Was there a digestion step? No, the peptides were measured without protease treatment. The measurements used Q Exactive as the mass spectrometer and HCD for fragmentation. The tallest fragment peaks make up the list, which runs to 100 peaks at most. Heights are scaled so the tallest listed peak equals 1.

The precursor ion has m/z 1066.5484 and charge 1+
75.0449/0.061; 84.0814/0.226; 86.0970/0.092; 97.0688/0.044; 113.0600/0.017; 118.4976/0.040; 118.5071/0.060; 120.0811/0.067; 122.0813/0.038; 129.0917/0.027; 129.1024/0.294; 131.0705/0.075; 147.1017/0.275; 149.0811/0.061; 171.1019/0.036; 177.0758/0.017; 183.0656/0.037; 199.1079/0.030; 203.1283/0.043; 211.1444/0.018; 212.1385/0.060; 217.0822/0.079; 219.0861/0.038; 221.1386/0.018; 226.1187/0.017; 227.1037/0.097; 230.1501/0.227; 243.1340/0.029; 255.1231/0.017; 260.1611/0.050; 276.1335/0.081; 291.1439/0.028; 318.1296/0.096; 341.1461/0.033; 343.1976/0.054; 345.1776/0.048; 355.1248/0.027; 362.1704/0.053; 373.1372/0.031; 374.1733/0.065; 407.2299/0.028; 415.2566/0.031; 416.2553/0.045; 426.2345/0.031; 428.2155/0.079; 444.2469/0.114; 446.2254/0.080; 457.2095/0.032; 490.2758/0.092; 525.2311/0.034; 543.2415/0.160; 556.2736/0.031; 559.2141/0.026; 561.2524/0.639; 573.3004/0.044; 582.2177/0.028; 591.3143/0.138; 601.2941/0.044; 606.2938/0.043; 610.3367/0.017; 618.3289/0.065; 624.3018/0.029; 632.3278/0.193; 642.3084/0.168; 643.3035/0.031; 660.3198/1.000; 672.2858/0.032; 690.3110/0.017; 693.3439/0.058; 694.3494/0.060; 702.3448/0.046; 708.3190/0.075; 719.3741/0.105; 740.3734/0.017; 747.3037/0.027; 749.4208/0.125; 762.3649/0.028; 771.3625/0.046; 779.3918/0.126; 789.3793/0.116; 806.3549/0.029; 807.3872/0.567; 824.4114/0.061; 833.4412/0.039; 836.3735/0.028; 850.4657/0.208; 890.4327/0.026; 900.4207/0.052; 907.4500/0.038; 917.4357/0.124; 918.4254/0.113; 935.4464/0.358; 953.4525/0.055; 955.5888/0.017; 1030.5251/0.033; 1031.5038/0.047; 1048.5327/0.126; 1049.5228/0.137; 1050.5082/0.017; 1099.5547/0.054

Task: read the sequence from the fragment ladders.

The precursor ion at m/z 1066.5484 carries charge 1+, so its neutral mass is 1065.541 Da.

y ions read from the C-terminal end; the starting point is water plus a proton (19.018):
y2 260.1611: +241.1433 = a gap that could be L/I + Q
y3 407.2299: +147.0688 = F
y? 749.4208: +342.1909 = a gap that could be R + W
y? 850.4657: +101.0449 = T
Spacing between the final y ion and MH+: 216.08 = a gap that could be C + L/I, or D + T, or E + S

b series, read from the N-terminus, beginning at a proton (1.007):
b2 217.0822: +216.0749 = a gap that could be C + L/I, or D + T, or E + S
b3 318.1296: +101.0474 = T
b4 446.2254: +128.0958 = K
b5 561.2524: +115.0270 = D
b6 660.3198: +99.0674 = V
b7 807.3872: +147.0674 = F
b8 935.4464: +128.0592 = Q
(MH+ - H2O) less the final b ion: 113.09 = L/I

From these steps alone: [gap 216.0749]TKDVFQL. Each L may be isoleucine.

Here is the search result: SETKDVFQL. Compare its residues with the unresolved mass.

216.0749 Da is SE, whose residues add up to 216.075.
Whole peptide: calculated 1065.534 Da, measured 1065.541.

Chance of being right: 90%
Peaks accounted for:
* 84.0814 = K-NH3 immonium
* 86.0970 = L/I immonium
* 120.0811 = F immonium
* 212.1385 = internal TK-H2O
* 217.0822 = b2
* 230.1501 = internal TK
* 260.1611 = y2
* 276.1335 = internal FQ
* 318.1296 = b3
* 343.1976 = internal KDV
* 345.1776 = internal TKD
* 362.1704 = internal DVF
* 407.2299 = y3
* 428.2155 = b4-H2O
* 444.2469 = internal TKDV
* 446.2254 = b4
* 543.2415 = b5-H2O
* 561.2524 = b5
* 632.3278 = a6
* 642.3084 = b6-H2O
* 660.3198 = b6
* 749.4208 = y6
* 779.3918 = a7
* 789.3793 = b7-H2O
* 807.3872 = b7
* 833.4412 = y7-NH3
* 850.4657 = y7
* 907.4500 = a8
* 917.4357 = b8-H2O
* 918.4254 = b8-NH3
* 935.4464 = b8
* 1048.5327 = p-H2O
* 1049.5228 = p-NH3